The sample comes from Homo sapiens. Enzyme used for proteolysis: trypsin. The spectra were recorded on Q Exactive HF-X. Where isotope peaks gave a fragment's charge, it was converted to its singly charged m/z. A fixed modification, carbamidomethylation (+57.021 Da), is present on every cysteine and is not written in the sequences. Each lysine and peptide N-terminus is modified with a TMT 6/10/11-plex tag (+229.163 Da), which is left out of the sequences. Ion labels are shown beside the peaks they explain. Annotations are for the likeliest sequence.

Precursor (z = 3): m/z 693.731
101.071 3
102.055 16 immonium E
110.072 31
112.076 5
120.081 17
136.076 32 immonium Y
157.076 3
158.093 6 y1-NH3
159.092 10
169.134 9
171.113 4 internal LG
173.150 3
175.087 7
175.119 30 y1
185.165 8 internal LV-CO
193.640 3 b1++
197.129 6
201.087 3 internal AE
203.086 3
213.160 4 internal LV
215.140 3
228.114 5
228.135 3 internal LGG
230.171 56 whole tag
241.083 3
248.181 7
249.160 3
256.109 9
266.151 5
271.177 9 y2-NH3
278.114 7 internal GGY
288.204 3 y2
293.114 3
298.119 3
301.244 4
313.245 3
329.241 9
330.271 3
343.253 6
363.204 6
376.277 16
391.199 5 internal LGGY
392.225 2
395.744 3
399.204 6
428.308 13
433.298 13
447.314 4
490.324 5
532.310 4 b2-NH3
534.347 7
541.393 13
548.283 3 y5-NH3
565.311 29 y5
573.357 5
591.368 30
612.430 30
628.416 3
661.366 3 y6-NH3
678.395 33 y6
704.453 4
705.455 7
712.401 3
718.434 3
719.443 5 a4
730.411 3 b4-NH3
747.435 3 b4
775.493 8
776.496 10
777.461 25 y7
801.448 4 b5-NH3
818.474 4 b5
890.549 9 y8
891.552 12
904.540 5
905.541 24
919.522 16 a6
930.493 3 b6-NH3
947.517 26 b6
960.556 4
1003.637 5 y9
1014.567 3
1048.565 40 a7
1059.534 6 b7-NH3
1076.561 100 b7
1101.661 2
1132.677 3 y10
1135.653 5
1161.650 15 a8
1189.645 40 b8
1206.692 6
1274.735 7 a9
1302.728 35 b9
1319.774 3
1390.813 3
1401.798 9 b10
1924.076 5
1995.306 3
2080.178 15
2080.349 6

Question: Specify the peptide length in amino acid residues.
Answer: 16 residues.

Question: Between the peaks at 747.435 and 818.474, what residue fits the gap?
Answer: The step is 71.039; alanine (A) has residue mass 71.037 and matches it.

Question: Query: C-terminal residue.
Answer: Arginine, i.e. R.

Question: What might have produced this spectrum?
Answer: RYPTAEEILVLGGYLR, probability 99%

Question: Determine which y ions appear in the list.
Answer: y1, y2, y5, y6, y7, y8, y9 and y10.